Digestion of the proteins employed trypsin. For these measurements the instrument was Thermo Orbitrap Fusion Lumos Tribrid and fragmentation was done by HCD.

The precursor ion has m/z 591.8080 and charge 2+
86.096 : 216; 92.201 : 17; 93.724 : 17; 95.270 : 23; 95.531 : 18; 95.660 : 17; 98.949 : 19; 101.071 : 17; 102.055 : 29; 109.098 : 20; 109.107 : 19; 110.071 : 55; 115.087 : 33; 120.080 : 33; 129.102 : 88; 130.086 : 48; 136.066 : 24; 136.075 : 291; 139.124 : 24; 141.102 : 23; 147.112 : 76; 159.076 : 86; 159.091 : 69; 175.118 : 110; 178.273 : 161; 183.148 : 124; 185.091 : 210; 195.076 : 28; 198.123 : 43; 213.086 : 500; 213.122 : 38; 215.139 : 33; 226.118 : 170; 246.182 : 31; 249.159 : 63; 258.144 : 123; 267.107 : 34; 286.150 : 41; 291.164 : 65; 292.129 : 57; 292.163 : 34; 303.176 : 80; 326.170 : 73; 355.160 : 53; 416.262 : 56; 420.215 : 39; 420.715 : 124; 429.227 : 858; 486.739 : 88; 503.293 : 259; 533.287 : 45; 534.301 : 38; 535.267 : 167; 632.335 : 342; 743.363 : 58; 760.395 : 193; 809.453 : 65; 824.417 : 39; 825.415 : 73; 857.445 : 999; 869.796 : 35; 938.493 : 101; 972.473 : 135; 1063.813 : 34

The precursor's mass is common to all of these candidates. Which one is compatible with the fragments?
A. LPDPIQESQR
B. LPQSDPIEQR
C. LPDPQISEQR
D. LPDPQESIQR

Option D.

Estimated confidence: very strong, 99%
Fragment annotation: y7 at 857.445, y7^2 at 429.227, PD internal at 213.086, y5 at 632.335, y4 at 503.293, imm(L/I) at 86.096, PD-CO internal at 185.091, y6 at 760.395, PQ internal at 226.118, y9^2 at 535.267, y8 at 972.473, y7-NH3^2 at 420.715, a2 at 183.148, y1 at 175.118, y8^2 at 486.739, y2 at 303.176, b3 at 326.170, y6-NH3 at 743.363, y3 at 416.262, PQE internal at 355.160, PQ-CO internal at 198.123, y2-NH3 at 286.150, imm(E) at 102.055, imm(Q) at 101.071